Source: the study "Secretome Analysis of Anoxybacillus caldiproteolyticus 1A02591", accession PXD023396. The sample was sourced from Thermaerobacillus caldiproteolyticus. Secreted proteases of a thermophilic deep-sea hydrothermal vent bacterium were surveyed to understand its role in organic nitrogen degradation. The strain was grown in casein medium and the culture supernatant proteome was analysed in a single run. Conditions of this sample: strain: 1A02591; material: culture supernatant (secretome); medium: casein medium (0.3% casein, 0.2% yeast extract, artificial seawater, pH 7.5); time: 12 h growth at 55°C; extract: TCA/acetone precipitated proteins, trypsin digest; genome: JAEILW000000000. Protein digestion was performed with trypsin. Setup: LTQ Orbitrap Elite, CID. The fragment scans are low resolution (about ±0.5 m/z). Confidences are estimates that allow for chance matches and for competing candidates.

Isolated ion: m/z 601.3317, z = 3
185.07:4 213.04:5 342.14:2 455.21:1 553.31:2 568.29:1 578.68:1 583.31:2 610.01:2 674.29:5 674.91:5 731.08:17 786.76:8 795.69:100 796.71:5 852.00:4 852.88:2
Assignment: VIELELTDEEKTALAK (0.90)
Explained intensity: 85%
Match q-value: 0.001
From protein: Malate dehydrogenase (mdh, A0A7V9Z487)
Protein positions: 284-299
Observed mass: 1800.973 Da
Peak labels:
185.07 4 a2
213.04 5 b2
342.14 2 b3
455.21 1 b4
553.31 2 y10++
568.29 1 ?
578.68 1 ?
583.31 2 ?
610.01 2 ?
674.29 5 y12++
674.91 5 ?
731.08 17 y13++
786.76 8 ?
795.69 100 y14++
796.71 5 ?
852.00 4 y15++
852.88 2 ?